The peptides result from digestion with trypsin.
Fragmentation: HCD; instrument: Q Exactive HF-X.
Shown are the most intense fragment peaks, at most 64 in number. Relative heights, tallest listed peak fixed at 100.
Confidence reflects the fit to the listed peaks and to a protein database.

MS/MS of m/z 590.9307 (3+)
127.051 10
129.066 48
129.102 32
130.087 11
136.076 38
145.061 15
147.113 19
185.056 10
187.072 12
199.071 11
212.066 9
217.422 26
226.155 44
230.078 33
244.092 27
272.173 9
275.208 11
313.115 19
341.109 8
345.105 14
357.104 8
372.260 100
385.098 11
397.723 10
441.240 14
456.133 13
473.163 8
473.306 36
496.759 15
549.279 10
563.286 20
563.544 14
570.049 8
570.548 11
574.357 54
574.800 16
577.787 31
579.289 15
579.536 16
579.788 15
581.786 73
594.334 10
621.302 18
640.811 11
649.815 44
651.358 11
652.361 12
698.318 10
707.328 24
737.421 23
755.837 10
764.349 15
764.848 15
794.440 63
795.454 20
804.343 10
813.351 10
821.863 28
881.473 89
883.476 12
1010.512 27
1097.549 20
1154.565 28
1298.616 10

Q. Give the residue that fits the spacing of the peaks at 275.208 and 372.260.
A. Difference 97.052, in line with proline (P) (residue mass 97.053).

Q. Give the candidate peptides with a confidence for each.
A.
- GADNDGSGSESGYTTPKK, probability 99%

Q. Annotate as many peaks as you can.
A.
- 127.05: internal-GS-H2O
- 129.07: b(2)
- 129.10: y(1)-H2O
- 130.09: y(1)-NH3
- 136.08: imm(Y)
- 145.06: internal-GS
- 147.11: y(1)
- 187.07: internal-AD
- 226.16: internal-PK
- 230.08: internal-DN
- 244.09: b(3)
- 275.21: y(2)
- 341.11: b(4)-NH3
- 345.11: internal-DND
- 372.26: y(3)
- 397.72: y(7)^2
- 441.24: y(8)^2
- 456.13: b(5)-NH3
- 473.16: b(5)
- 473.31: y(4)
- 496.76: y(9)-H2O^2
- 549.28: y(10)^2
- 574.36: y(5)
- 577.79: y(11)^2
- 621.30: y(12)^2
- 640.81: y(13)-H2O^2
- 649.82: y(13)^2
- 698.32: y(14)-H2O^2
- 707.33: y(14)^2
- 737.42: y(6)
- 755.84: y(15)-NH3^2
- 764.35: y(15)^2
- 764.85: y(15)^2 M+1
- 794.44: y(7)
- 813.35: y(16)-NH3^2
- 821.86: y(16)^2
- 881.47: y(8)
- 1010.51: y(9)
- 1097.55: y(10)
- 1154.57: y(11)
- 1298.62: y(13)

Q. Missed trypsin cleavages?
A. The count is 1, after K17.

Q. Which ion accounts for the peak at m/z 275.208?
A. The signal at m/z 275.208 corresponds to y(2), namely the last 2 residues (KK), charge 1+.

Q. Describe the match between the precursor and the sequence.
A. Using the theoretical m/z of 590.9307, one obtains an error of -0.1 ppm.

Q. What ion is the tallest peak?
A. The peak at m/z 372.260 is assigned to y(3), which represents the last 3 residues (PKK), charge 1+.